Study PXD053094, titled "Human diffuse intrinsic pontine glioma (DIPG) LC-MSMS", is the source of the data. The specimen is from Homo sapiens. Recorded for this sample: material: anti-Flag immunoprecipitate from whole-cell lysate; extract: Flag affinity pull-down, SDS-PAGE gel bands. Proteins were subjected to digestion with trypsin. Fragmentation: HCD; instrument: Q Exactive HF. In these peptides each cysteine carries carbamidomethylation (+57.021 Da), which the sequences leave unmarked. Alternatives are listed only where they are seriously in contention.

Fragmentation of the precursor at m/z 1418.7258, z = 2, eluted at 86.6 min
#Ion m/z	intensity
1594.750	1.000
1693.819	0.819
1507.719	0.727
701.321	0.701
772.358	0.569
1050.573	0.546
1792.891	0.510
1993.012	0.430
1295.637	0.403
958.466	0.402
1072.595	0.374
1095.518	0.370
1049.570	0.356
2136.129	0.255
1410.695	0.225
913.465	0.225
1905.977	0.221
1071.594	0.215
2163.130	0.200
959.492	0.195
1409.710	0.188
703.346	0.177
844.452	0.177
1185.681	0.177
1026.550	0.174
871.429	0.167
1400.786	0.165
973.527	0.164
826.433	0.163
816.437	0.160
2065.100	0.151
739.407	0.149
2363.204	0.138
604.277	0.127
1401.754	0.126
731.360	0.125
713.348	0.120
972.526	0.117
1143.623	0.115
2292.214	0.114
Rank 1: TATSLAEGLSLVVSPDSIHSVAPENEGR, high, 99%
PTMs: none
Chemical formula: C120H198N34O45
Precursor error: +4.2 ppm
Intensity explained: 72%
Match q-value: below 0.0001
Species: Homo sapiens
Neutral mass: 2835.437 Da
Residues whose order the peaks leave open: T1-L5, A6-E7, P15-D16, S17-I18, E24-R28
What each peak is: y5 604.277, y6 701.321, b8-H2O 713.348, b8 731.360, y7 772.358, b9-H2O 826.433, b9 844.452, y8 871.429, b10-H2O 913.465, y9 958.466, b11-H2O 1026.550, y10 1095.518, b12 1143.623, y12 1295.637, precursor-H2O^2 1409.710, y14 1507.719, y15 1594.750, y16 1693.819, y17 1792.891, y18 1905.977, y19 1993.012, b21 2065.100, b22 2136.129, y21 2163.130, y23 2363.204